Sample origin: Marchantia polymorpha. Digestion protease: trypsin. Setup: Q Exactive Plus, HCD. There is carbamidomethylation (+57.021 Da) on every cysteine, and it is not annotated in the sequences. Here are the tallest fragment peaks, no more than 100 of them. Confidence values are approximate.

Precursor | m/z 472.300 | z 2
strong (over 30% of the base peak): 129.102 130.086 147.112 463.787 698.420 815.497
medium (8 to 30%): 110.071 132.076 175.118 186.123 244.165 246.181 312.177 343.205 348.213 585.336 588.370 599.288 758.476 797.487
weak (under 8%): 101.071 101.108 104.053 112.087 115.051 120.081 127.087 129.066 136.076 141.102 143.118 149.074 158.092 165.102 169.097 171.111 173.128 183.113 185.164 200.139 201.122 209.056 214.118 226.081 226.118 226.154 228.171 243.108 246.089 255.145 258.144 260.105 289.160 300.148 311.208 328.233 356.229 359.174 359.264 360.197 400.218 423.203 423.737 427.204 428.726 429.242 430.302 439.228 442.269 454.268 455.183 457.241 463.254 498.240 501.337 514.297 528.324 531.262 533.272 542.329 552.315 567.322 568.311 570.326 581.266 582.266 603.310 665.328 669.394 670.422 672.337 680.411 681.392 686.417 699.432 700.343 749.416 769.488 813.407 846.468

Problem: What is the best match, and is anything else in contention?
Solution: {"KGGISAALVK": "almost certain, 99%"}

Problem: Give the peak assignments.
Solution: 101.108 (a1); 129.102 (y1-H2O); 130.086 (y1-NH3); 143.118 (internal GI-CO); 147.112 (y1); 169.097 (b2-NH3); 171.111 (internal GI); 173.128 (internal IS-CO); 183.113 (internal IS-H2O); 186.123 (b2); 201.122 (internal IS); 226.118 (b3-NH3); 228.171 (y2-H2O); 246.181 (y2); 258.144 (internal GIS); 328.233 (a4); 356.229 (b4); 359.264 (y3); 430.302 (y4); 463.787 (p-NH3^2); 501.337 (y5); 514.297 (b6); 567.322 (b7-H2O); 568.311 (b7-NH3); 585.336 (b7); 588.370 (y6); 670.422 (a8); 680.411 (b8-H2O); 681.392 (b8-NH3); 698.420 (b8); 758.476 (y8); 769.488 (a9); 797.487 (b9); 815.497 (y9)
Another precursor seems to contribute: GGHELSLSTGNAGGR, charge 3, m/z 471.57; its peaks: 115.051 (b2); 175.118 (y1); 289.160 (y3); 360.197 (y4); 531.262 (y6); 581.266 (b6)